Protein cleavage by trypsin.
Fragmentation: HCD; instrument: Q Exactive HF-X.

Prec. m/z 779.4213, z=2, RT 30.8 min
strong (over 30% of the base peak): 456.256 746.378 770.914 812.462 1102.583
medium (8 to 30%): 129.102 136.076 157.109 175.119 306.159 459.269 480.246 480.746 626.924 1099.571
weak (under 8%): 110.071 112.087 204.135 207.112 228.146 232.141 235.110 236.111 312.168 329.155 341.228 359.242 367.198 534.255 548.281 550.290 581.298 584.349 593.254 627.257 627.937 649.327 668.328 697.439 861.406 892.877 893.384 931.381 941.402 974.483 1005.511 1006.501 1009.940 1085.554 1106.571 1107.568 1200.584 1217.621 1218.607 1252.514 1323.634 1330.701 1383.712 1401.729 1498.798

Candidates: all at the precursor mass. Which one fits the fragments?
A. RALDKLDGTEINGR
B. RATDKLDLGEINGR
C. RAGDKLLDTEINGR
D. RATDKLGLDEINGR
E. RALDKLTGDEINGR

A

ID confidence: 99%
Labelled peaks:
mz,ion
112.087,imm. R-NH3
157.109,y1-H2O
175.119,y1
228.146,b2
232.141,y2
329.155,y3-NH3
341.228,b3
456.256,b4
459.269,y4
550.290,b10²⁺
584.349,b5
697.439,b6
746.378,y7
770.914,precursor-NH3²⁺
812.462,b7
861.406,y8
974.483,y9
1085.554,y10-NH3
1099.571,b10
1102.583,y10
1200.584,y11-NH3
1217.621,y11
1330.701,y12
1383.712,b13
1401.729,y13